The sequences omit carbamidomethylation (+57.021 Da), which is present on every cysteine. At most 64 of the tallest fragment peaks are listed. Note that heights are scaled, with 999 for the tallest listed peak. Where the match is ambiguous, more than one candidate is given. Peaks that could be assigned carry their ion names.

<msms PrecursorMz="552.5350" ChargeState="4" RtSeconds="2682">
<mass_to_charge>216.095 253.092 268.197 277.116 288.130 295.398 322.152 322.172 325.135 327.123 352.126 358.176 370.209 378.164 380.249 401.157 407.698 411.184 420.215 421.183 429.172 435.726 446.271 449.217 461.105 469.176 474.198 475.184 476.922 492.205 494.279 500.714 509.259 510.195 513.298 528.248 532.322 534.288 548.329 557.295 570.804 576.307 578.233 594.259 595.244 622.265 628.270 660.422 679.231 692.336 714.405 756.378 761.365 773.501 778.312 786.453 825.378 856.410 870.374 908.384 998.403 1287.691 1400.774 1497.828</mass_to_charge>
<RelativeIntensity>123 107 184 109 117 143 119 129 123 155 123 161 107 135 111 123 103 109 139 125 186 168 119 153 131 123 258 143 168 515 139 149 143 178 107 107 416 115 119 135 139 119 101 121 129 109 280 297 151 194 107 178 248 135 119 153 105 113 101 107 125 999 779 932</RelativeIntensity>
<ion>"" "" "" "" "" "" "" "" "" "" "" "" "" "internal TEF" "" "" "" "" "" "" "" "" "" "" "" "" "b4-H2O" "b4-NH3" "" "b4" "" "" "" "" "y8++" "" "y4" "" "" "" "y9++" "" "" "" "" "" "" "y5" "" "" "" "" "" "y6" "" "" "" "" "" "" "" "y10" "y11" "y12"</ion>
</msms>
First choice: FNTEFAPLFDDHLKPIFR 0.99
Molecular formula: C106H151N25O27
Bonds covered: 9 of 17
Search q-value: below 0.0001
From protein: L-lysine 6-oxidase (CCNA_00591, A0A0H3C436)
Location: 351-368
Order not fixed by the main ion series: F1-E4, F5-A6, D11-H12, P15-R18

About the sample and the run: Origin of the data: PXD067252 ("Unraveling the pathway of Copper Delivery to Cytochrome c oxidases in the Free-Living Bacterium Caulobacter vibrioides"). The sample analysed here came from Caulobacter vibrioides NA1000. Sample conditions: strain: NA1000; material: whole cells. Peptides were produced with trypsin as the protease. The instrument used was timsTOF Pro.